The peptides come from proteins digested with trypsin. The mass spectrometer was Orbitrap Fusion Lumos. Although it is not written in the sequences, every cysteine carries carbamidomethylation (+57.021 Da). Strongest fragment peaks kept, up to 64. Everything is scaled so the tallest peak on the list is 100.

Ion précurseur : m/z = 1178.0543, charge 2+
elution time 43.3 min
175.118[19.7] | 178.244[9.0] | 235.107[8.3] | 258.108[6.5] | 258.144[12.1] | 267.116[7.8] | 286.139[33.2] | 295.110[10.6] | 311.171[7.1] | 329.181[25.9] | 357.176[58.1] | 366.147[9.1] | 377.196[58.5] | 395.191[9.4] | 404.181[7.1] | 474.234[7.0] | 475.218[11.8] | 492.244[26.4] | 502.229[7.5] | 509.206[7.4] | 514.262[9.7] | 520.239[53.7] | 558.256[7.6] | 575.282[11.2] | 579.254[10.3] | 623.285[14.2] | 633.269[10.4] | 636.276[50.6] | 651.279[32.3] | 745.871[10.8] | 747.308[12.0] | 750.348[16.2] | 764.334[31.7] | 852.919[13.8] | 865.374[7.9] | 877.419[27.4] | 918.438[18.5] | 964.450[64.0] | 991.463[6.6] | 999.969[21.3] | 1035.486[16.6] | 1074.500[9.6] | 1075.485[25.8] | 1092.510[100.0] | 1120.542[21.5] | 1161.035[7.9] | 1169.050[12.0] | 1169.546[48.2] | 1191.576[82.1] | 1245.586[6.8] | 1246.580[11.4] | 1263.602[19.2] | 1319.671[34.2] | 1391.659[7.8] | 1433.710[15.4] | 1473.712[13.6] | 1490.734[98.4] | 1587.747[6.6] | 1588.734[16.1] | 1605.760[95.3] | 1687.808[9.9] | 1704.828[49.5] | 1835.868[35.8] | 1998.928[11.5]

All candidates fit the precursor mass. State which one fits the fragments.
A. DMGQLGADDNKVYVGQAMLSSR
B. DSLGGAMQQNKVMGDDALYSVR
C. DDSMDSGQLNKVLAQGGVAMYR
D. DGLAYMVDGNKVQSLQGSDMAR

D, that is, DGLAYMVDGNKVQSLQGSDMAR. The matched b and y ions number 3 for A, 2 for B, 2 for C and 30 for D.

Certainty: confident
Ion assignments:
175.118: y_1
235.107: internal AY
258.144: a_3
267.116: internal YM-CO
286.139: b_3
295.110: internal YM
329.181: a_4
357.176: b_4
366.147: internal AYM
377.196: y_3
492.244: a_5
502.229: b_5-H2O
509.206: internal YMVD
520.239: b_5
579.254: y_5
623.285: a_6
633.269: b_6-H2O
636.276: y_6
651.279: b_6
745.871: y_14++
747.308: y_7-NH3
750.348: b_7
764.334: y_7
852.919: y_16++
865.374: b_8
877.419: y_8
918.438: y_17++
964.450: y_9
991.463: y_18-NH3++
999.969: y_18++
1035.486: y_19++
1074.500: y_10-H2O
1075.485: y_10-NH3
1092.510: y_10
1120.542: y_21++
1169.050: parent-H2O++
1169.546: parent-NH3++
1191.576: y_11
1245.586: b_12-H2O
1246.580: b_12-NH3
1263.602: b_12
1319.671: y_12
1391.659: b_13
1433.710: y_13
1473.712: y_14-NH3
1490.734: y_14
1587.747: y_15-H2O
1588.734: y_15-NH3
1605.760: y_15
1687.808: y_16-NH3
1704.828: y_16
1835.868: y_17
1998.928: y_18